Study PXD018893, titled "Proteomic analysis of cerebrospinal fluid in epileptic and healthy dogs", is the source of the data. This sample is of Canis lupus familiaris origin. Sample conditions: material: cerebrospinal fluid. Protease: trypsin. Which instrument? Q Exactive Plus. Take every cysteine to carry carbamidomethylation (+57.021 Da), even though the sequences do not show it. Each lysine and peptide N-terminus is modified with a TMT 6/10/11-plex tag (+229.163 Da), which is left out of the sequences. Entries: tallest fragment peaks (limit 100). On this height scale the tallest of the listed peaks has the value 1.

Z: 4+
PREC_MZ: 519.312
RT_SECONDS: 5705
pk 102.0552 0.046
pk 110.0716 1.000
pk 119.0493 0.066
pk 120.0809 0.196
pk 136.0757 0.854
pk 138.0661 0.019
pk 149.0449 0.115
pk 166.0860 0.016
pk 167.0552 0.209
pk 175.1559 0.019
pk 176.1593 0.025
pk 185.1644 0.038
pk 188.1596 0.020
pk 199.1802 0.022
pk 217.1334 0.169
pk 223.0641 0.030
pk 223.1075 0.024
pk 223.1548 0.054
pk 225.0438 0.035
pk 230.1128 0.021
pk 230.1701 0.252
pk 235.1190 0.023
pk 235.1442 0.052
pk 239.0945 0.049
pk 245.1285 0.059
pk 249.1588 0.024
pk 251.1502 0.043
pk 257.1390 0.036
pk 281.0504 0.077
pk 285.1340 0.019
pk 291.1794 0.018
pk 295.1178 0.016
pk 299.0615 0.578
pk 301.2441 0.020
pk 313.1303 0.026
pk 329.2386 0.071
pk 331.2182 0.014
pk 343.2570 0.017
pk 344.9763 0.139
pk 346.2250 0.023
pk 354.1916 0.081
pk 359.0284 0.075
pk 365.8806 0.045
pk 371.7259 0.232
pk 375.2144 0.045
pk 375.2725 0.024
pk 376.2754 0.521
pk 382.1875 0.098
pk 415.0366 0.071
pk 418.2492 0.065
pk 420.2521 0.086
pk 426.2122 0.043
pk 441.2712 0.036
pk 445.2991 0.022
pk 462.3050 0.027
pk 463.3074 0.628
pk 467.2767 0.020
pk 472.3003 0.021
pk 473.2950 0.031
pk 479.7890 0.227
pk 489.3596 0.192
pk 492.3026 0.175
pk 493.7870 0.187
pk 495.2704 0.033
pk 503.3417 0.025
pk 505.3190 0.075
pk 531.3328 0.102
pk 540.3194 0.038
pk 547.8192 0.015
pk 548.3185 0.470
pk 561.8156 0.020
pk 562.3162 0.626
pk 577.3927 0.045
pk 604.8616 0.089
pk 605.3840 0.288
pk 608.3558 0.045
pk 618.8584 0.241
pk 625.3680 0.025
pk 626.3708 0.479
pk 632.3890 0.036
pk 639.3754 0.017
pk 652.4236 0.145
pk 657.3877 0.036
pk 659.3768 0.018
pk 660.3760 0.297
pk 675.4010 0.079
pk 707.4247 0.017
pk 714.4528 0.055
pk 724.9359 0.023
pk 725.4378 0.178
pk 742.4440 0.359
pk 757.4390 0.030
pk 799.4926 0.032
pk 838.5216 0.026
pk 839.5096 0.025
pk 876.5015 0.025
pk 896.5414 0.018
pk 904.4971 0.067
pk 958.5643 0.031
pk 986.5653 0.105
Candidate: VYIHPFHLLVYSK (0.99)
Modified residues: only the fixed ones
Fragment assignments:
110.0716: immonium H
120.0809: immonium F
136.0757: immonium Y
217.1334: int. PF-CO
223.1548: y2-H2O^2
230.1701: intact tag
235.1190: int. HP
245.1285: int. PF
251.1502: int. IH
257.1390: int. FH-CO
285.1340: int. FH
301.2441: a1
329.2386: b1
371.7259: b4^2
375.2144: b7^3
376.2754: y1
382.1875: int. HPF
420.2521: b5^2
445.2991: y2-H2O
463.3074: y2
492.3026: b2
493.7870: b6^2
495.2704: int. IHPF
562.3162: b7^2
577.3927: a3
605.3840: b3
608.3558: y3-H2O
618.8584: b8^2
626.3708: y3
675.4010: b9^2
707.4247: y4-H2O
714.4528: a4
724.9359: b10^2
725.4378: y4
742.4440: b4
838.5216: y5
958.5643: a6
986.5653: b6
Another precursor seems to contribute: TSLEPFYLK, 3+, precursor 519.31. Ions: b2 418.2492, y2 489.3596, b3 531.3328, y3 652.4236, b4 660.3760, y4 799.4926, y5 896.5414, b6 904.4971